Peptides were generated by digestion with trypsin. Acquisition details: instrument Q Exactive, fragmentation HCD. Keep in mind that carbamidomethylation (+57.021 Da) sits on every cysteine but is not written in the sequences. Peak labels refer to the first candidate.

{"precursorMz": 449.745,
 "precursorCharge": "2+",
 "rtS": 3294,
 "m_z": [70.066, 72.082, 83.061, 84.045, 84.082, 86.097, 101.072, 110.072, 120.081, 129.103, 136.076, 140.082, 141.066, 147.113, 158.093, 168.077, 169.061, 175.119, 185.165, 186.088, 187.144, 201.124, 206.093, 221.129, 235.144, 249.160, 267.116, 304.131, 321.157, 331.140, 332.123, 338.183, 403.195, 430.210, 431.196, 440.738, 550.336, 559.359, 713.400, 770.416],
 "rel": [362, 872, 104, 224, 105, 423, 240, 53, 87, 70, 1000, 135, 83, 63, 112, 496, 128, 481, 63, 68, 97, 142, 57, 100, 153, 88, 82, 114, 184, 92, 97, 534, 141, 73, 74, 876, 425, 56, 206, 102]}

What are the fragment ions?
y1 +R 175.119, y2 +Y 338.183, y4 +VI 550.336, y5 +Y 713.400, y6 +G 770.416, b2 +QG 186.088, b2-H2O 168.077, b2-NH3 169.061, b3-H2O 331.140, b3-NH3 332.123, b4-H2O 430.210, b4-NH3 431.196, a1 101.072, a2 158.093, a3 321.157, precursor-H2O^2 440.738, immonium V 72.082, immonium Q-NH3 84.045, immonium L/I 86.097, immonium Y 136.076

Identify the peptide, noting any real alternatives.
QGYVIYR [0.99]

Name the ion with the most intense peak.
m/z 136.076 is assigned as immonium Y, that is, the immonium ion of tyrosine.